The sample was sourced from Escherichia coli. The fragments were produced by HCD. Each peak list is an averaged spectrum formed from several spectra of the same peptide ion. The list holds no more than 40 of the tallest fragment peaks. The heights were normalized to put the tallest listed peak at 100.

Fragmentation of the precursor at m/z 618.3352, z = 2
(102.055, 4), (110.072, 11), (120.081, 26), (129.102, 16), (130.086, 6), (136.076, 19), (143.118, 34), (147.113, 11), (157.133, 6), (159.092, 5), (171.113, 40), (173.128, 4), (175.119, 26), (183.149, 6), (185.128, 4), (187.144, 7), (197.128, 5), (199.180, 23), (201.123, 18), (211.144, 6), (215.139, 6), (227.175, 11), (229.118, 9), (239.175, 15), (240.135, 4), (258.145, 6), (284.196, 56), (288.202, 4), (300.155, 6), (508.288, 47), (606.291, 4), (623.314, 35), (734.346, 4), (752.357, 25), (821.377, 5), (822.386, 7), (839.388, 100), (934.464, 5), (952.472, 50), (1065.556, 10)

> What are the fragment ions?
y(7) (839.388), b(3) (284.196), y(8) (952.472), y(4) (508.288), b(2) (171.113), y(5) (623.314), a(2) (143.118), y(1) (175.119), y(6) (752.357), int(LL-CO) (199.180), immonium Y (136.076), int(LS) (201.123), int(LL) (227.175), y(9) (1065.556), y(7)-H2O (821.377), y(8)-H2O (934.464), y(5)-NH3 (606.291), y(2) (288.202), int(LS-CO) (173.128), immonium E (102.055), y(6)-H2O (734.346)

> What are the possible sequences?
1) GLLLSEN[+0.9840]GYLR	firm, 99%

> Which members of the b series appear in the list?
b2 and b3.

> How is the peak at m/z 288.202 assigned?
m/z 288.202: y(2), the last 2 residues (LR), charge 1+.

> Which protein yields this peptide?
NADH-quinone oxidoreductase subunit L (nuoL, P33607), residues 582 to 592.